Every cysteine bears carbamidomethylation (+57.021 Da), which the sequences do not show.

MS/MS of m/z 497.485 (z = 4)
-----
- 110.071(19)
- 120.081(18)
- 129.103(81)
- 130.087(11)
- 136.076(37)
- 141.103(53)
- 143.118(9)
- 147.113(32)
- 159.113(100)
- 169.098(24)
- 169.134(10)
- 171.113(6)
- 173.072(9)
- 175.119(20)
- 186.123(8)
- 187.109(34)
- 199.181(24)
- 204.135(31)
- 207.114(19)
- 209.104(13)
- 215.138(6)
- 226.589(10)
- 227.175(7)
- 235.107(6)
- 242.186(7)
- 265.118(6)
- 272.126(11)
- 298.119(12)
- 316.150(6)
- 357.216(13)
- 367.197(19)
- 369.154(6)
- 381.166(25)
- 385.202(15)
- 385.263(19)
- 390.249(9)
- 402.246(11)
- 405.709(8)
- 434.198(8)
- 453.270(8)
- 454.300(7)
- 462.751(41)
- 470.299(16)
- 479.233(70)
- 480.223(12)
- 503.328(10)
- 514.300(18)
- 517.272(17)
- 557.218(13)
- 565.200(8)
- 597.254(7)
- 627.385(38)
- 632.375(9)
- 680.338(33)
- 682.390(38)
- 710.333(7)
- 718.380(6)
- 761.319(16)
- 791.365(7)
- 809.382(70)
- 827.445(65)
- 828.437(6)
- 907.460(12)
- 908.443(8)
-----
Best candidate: AHDFDSHTSDLEEISRK [0.90]
Matched intensity: 17% | Bonds covered: 6 of 16 | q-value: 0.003 | Precursor neutral mass: 1985.911 Da | Residues whose order the peaks leave open: A1-H2, D3-D10, L11-E12, S15-R16
Identified fragments:
147.11 → y1
390.25 → y3
503.33 → y4
632.38 → y5
209.10 → b2
557.22 → b10++
129.10 → y1-H2O
130.09 → y1-NH3
110.07 → imm(H)
120.08 → imm(F)

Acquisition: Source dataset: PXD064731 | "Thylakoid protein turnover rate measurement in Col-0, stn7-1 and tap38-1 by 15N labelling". Taxonomy: Arabidopsis thaliana. The sample: strain: Col-0; genotype: wild type; treatment: 15N metabolic labelling. enzyme=trypsin. Mass spectrometer: Orbitrap Exploris 240. Fragmentation method: HCD.